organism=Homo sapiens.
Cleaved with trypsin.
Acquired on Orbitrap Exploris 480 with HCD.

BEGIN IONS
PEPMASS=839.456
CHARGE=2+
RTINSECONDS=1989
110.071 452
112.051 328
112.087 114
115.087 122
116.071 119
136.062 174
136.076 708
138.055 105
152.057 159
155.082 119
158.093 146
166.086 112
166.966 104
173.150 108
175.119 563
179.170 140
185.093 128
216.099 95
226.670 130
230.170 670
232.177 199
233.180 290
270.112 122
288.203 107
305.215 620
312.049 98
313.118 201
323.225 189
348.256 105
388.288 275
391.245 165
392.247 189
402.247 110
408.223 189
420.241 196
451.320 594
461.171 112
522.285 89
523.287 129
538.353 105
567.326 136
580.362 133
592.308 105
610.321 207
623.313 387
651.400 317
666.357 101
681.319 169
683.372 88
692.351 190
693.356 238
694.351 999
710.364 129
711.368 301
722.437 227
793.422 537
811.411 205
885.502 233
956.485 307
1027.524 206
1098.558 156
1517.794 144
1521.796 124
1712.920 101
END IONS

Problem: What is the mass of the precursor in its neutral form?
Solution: By the relation M = (m/z − 1.00728) × 2, M is 1676.897 Da.

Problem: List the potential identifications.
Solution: (tmtpro)-CSQAVYAAEK(tmtpro)
Estimated confidence: 99%

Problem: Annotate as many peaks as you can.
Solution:
136.076: imm Y
305.215: tag ion
408.223: b1
451.320: y1
580.362: y2
623.313: b3
651.400: y3
666.357: a4
694.351: b4
722.437: y4
793.422: b5
885.502: y5
956.485: b6
1027.524: b7
1098.558: b8

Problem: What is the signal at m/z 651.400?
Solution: It is y3 at m/z 651.400: the last 3 residues (AEK), charge 1+.

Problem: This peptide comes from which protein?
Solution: Cysteine and glycine-rich protein 1 (CSRP1, P21291), residues 122 to 131.